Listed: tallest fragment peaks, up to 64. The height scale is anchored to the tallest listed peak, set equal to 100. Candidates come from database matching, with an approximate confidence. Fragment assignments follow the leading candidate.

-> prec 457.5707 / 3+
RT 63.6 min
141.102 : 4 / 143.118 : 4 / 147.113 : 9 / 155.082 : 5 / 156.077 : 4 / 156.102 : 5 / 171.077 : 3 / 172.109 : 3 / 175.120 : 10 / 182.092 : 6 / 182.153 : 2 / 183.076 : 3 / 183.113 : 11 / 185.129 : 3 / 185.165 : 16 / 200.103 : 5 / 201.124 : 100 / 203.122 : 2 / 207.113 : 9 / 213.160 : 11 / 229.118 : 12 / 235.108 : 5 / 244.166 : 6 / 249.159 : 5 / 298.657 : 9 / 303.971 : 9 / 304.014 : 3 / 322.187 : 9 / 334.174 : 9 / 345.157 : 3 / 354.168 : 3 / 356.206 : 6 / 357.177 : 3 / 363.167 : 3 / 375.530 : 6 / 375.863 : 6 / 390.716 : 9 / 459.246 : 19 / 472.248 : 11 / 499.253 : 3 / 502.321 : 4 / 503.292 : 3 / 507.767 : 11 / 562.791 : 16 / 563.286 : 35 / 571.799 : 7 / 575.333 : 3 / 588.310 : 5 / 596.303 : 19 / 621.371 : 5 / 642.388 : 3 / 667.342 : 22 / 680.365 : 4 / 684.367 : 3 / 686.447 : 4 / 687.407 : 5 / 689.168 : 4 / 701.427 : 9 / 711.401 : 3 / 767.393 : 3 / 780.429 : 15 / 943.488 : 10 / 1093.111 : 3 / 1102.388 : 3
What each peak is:
ion	m/z
QA-28 internal	172.109
y1	175.120
LA internal	185.129
QA internal	200.103
a2	201.124
AY-28 internal	207.113
b2	229.118
AY internal	235.108
y4(2+)	298.657
y2	322.187
y5(2+)	334.174
b3	357.177
QAY internal	363.167
y6(2+)	390.716
y3	459.246
y7(2+)	472.248
y8-17(2+)	499.253
y8(2+)	507.767
y9-17(2+)	563.286
y9(2+)	571.799
y4	596.303
y5	667.342
y6	780.429
y7	943.488
Candidates, best first:
- DIQAYLAHHFR, probability 99%
PTMs: none; Mass error: +0.8 ppm; Matched intensity: 62%; Bonds covered: 9 of 10; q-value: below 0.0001; Taxon: Bos taurus; Precursor neutral mass: 1369.690 Da; Stretches of unproven order: D1-I2

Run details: Derived from Bos taurus. Digestion: trypsin. For these measurements the instrument was Q Exactive and fragmentation was done by HCD.